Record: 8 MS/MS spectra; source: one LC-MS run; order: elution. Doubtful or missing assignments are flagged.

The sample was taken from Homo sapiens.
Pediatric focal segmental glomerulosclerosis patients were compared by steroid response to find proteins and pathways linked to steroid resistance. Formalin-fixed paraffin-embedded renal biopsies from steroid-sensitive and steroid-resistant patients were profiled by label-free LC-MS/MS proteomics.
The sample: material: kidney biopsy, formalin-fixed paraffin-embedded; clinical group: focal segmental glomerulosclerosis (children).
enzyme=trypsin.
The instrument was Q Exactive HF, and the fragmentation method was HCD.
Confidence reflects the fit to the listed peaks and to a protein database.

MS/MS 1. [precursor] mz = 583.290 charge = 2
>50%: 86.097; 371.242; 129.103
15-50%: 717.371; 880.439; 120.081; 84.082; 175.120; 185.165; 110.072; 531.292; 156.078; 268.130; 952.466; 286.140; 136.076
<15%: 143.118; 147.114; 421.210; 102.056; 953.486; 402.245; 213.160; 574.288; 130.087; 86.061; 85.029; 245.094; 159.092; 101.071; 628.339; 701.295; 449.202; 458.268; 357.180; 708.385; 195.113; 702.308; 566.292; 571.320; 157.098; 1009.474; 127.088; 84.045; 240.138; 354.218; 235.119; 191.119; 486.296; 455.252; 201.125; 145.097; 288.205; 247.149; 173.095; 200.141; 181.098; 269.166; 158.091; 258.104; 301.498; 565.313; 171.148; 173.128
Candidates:
1. (fo)-KEYWENLR (low)
2. K(fo)EYWENLR (low)
Too few site-determining ions to place the modification firmly.
Protein match: Betaine--homocysteine S-methyltransferase 1 (BHMT, Q93088)
Protein positions: 349-356
Species: Homo sapiens
Fragment ions for the leading candidate: E-H2O immonium (84.045), K-NH3 immonium (84.082), L/I immonium (86.097), E immonium (102.056), a1 (129.103), Y immonium (136.076), b1 (157.098), y1-NH3 (158.091), W immonium (159.092), y1 (175.120), b2-H2O (268.130), b2 (286.140), y2 (288.205), internal ENL (357.180), y3 (402.245), a3 (421.210), b3 (449.202), y4 (531.292), prec-H2O^2+ (574.288), y5 (717.371), y6 (880.439), y7 (1009.474)

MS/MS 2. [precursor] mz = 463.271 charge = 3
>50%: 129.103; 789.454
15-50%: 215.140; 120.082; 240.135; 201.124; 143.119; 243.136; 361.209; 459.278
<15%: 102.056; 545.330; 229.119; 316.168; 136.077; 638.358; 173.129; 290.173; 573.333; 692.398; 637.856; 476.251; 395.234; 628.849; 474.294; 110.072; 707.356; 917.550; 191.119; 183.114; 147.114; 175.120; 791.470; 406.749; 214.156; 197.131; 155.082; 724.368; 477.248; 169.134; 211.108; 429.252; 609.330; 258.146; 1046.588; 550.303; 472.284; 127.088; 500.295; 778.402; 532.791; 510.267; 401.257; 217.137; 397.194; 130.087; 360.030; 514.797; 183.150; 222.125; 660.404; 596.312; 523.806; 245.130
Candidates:
1. IEVEKPFAIAK(me)E (moderate)
2. IEVEKPFAIAKE(me) (very low)
Too few site-determining ions to place the modification firmly.
Protein match: Peptidyl-prolyl cis-trans isomerase B (PPIB, P23284)
Protein positions: 205-216
Species: Homo sapiens
Fragment ions for the leading candidate: E immonium (102.056), F immonium (120.082), internal EV-CO (201.124), internal EV-H2O (211.108), internal AK(me) (214.156), a2 (215.140), internal PF-CO (217.137), internal EV (229.119), internal EK-H2O (240.135), b2 (243.136), internal PF (245.130), internal EK (258.146), y2 (290.173), internal PFA (316.168), y3 (361.209), y7^2+ (395.234), internal PFAI (429.252), y8^2+ (459.278), y4 (474.294), y9-H2O^2+ (514.797), y9^2+ (523.806), y5 (545.330), y10^2+ (573.333), y11-H2O^2+ (628.849), y11^2+ (637.856), y11^2+ isotope (638.358), y6 (692.398), y7 (789.454), y8 (917.550), y9 (1046.588)

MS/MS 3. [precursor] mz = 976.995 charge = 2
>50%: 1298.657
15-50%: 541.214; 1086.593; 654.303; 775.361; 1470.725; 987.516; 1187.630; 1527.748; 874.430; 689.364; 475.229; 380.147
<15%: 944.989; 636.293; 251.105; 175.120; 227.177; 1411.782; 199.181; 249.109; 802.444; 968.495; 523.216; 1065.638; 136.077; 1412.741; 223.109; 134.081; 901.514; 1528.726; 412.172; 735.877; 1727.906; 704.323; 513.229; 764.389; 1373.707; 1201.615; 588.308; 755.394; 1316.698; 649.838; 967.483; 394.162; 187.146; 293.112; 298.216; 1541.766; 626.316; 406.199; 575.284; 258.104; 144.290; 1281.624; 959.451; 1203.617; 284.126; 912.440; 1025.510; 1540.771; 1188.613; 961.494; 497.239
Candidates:
1. TLNDELEIIEGM(ox)K(me)FDR (very low)
2. TLNDELEIIE(me)GM(ox)KFDR (very low)
3. TLNDELEIIEGM(ox)KFD(me)R (very low)
Too few site-determining ions to place the modification firmly.
Fragment ions for the leading candidate: y1 (175.120), a2 (187.146), y12^2+ (755.394), y7 (912.440), prec-CH4SO^2+ (944.989), y8 (1025.510)

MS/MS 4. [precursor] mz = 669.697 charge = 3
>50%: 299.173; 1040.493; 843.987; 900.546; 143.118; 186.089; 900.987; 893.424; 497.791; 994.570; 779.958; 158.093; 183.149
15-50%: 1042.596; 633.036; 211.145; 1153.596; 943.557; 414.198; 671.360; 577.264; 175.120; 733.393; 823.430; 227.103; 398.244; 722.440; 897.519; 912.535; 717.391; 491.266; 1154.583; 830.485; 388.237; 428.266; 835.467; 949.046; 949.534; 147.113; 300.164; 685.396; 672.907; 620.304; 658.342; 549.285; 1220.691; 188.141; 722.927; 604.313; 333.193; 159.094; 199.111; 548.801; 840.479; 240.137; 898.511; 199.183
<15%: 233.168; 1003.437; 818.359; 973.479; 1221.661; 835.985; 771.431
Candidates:
1. (cam)-LENYPIPEPGPNEVLLR (very low)
Fragment ions: a1 (143.118), y1-NH3 (158.093), y1 (175.120), b3 (414.198), y9^2+ (497.791), b4 (577.264), y8 (897.519), y9 (994.570)

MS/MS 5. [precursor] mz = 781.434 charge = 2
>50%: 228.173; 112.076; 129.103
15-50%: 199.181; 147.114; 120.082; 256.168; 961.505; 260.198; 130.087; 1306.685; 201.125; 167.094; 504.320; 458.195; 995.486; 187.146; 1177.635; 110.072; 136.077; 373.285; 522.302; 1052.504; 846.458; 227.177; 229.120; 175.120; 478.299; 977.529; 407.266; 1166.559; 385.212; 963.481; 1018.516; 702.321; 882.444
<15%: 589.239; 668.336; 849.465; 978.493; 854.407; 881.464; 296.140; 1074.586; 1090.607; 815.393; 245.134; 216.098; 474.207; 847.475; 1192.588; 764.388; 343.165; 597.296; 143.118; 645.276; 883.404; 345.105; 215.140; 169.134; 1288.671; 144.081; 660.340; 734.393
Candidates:
1. K(fo)VESLQEEIAFLK (high)
Bonds covered: 9 of 12
Protein match: Vimentin (VIM, P08670)
Protein positions: 223-235
Species: Homo sapiens
Fragment ions: F immonium (120.082), a1 (129.103), y1-NH3 (130.087), y1 (147.114), a2 (228.173), b2 (256.168), y2 (260.198), b3 (385.212), y3 (407.266), y4 (478.299), y7 (849.465), y8 (977.529), y9 (1090.607), y10 (1177.635), y11-H2O (1288.671), y11 (1306.685)

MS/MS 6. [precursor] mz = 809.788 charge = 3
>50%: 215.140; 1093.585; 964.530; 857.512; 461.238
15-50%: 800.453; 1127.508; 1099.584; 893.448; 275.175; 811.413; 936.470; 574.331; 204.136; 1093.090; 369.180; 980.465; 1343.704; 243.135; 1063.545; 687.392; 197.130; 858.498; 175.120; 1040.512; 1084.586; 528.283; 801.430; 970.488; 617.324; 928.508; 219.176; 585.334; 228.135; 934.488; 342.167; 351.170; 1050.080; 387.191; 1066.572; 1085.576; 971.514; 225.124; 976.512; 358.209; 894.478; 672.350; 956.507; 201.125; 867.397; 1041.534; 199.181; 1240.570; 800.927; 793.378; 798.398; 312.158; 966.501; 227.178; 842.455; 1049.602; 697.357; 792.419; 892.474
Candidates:
1. ELSGLGSALK(me)NPFGNAGLLLGEAGK (very low)
Fragment ions: y2 (204.136), a2 (215.140), b2-H2O (225.124), internal GLG (228.135), b2 (243.135), y3 (275.175), b3-H2O (312.158), b4-H2O (369.180), b4 (387.191), y5 (461.238), y7 (687.392), b8-H2O (697.357), y16^2+ (800.453), y9 (857.512), y20^2+ (964.530), y22^2+ (1049.602), b11-H2O (1066.572), b11 (1084.586), y23^2+ (1093.090), y23^2+ isotope (1093.585)

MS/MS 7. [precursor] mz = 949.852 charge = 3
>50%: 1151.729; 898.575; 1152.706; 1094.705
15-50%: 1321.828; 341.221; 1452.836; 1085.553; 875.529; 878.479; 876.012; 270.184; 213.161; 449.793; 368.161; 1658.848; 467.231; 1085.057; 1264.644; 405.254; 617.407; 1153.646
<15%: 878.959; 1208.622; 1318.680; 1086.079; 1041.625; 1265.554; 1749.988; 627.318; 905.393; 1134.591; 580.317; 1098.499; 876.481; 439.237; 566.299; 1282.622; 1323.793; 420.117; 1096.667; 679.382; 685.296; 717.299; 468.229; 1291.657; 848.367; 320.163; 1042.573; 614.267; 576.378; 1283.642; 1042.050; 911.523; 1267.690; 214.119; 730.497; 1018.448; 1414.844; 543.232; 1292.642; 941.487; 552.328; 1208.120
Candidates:
1. IVGYFVSGC(cam)DPSIMGIGPVPAISGALK(me)K (very low)
Fragment ions: b2 (213.161), b3 (270.184), internal VGY (320.163), internal GYF (368.161), internal SGC(cam)D (420.117), y9^2+ (449.793), internal VGYF (467.231), b5 (580.317), y6 (617.407), b6 (679.382), y7 (730.497), y18^2+ (875.529), y9 (898.575), y22^2+ (1085.057), y22^2+ isotope (1085.553), y11 (1094.705), b10 (1098.499), y23^2+ (1134.591), y12 (1151.729), y24^2+ (1208.120), y24^2+ isotope (1208.622), y14 (1321.828), y15 (1452.836)

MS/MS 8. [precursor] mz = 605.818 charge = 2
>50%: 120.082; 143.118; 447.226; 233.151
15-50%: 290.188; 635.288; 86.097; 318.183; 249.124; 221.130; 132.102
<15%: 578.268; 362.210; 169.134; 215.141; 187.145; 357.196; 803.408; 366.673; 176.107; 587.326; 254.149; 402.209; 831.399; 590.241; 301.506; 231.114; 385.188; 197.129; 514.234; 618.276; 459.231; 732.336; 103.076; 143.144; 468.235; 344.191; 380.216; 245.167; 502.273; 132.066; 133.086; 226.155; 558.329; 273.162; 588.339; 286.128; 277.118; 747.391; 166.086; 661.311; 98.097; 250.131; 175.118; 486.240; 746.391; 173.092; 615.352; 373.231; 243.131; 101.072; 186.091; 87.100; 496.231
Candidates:
1. (cam)-IFEMGPVFTL (moderate)
Fragment ions: L/I immonium (86.097), L/I immonium isotope (87.100), F immonium (120.082), y1 (132.102), a1 (143.118), internal PV-CO (169.134), internal PV (197.129), y2-H2O (215.141), internal FT-CO (221.130), internal FT-H2O (231.114), y2 (233.151), internal FT (249.124), internal GPV (254.149), internal FE (277.118), a2 (290.188), b2 (318.183), y3-H2O (362.210), y3 (380.216), b3 (447.226), y5-H2O (558.329), b4 (578.268), y6-H2O (615.352), b5 (635.288), b6 (732.336), y7-H2O (746.391), b7 (831.399)